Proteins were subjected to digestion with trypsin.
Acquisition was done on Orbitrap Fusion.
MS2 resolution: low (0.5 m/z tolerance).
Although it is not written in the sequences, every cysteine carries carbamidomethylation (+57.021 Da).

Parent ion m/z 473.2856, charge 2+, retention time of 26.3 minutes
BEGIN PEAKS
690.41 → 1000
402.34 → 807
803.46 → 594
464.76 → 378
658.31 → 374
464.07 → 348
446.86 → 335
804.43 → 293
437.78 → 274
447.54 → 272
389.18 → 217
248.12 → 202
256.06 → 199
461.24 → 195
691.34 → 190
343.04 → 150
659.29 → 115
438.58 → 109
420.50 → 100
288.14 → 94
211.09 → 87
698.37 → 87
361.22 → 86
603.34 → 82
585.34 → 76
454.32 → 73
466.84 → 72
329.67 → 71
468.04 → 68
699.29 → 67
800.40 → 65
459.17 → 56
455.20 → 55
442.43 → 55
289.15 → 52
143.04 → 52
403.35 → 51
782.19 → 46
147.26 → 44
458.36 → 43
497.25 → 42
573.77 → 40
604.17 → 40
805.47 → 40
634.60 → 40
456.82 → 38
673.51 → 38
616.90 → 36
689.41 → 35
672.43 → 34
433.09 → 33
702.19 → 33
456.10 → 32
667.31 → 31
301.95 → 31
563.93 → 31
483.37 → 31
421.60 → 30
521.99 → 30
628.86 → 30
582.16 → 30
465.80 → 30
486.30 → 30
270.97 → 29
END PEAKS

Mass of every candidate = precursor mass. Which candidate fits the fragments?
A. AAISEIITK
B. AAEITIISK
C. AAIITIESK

AAISEIITK, choice A. Tally of matched b and y ions: 14 for A, 6 for B and 8 for C.

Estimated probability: 0.99
Fragment matches: y2 +TK at 248.12, y3 +I at 361.22, y5 +EI at 603.34, y6 +S at 690.41, y7 +I at 803.46, y7++ at 402.34, y8++ +A at 437.78, b2 +AA at 143.04, b3 +I at 256.06, b4 +S at 343.04, b7 +EII at 698.37, y6-H2O at 672.43, precursor-H2O++ at 464.07, y5 iso1 at 604.17, y6 iso1 at 691.34, y7 iso1 at 804.43